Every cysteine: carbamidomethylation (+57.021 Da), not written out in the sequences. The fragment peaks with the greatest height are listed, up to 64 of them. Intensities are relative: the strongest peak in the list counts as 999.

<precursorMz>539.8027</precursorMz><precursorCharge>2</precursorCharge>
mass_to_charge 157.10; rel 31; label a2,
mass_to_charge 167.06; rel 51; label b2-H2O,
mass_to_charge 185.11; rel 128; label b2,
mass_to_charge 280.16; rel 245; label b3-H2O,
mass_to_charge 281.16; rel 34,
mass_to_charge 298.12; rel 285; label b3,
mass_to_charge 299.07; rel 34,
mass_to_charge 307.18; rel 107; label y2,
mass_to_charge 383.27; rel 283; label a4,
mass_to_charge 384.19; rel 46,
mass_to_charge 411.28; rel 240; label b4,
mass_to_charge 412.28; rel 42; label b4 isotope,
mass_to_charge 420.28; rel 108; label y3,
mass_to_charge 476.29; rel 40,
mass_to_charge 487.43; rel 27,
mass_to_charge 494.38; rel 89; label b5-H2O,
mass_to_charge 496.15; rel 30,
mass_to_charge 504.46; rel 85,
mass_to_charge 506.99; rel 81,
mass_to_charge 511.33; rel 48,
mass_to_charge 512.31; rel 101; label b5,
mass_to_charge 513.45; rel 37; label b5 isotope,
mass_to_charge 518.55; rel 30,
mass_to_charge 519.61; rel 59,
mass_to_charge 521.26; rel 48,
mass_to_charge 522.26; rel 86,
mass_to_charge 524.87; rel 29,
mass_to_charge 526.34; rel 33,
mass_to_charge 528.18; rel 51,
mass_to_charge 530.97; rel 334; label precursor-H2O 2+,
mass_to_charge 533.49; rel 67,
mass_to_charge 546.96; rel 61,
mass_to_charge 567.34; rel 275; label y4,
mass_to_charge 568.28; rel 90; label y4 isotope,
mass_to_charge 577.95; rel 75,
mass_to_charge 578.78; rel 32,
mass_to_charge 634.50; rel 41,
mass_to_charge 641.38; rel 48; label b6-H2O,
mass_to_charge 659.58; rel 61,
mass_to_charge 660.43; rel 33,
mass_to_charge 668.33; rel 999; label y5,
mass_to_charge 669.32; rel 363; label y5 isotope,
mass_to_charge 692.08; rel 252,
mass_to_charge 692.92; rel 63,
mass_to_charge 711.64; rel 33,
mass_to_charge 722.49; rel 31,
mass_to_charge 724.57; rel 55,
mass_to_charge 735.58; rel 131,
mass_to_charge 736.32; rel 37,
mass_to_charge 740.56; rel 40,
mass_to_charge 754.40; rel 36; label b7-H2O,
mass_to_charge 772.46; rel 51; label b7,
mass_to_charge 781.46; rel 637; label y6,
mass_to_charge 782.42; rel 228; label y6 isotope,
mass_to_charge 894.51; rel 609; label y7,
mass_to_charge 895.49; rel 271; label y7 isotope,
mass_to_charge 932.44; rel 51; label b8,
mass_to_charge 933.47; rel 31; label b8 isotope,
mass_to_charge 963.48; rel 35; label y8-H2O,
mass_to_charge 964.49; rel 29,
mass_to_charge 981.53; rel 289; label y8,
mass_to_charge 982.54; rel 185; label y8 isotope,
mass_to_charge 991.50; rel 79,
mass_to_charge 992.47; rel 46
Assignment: PSLITFLCK
Confidence: high
Modified residues: only the fixed ones
Theoretical neutral mass: 1077.5893 Da
Mass error: +1.5 ppm
Order not fixed by the main ion series: none

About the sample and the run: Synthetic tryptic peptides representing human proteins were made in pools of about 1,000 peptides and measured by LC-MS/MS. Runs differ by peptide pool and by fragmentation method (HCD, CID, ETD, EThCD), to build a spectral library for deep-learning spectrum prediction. The sample: run type: standard; material: synthetic tryptic peptide pool. Acquisition details: instrument Orbitrap Fusion ETD, fragmentation CID. Fragment tolerance: 0.5 m/z. Origin: chemical peptide synthesis.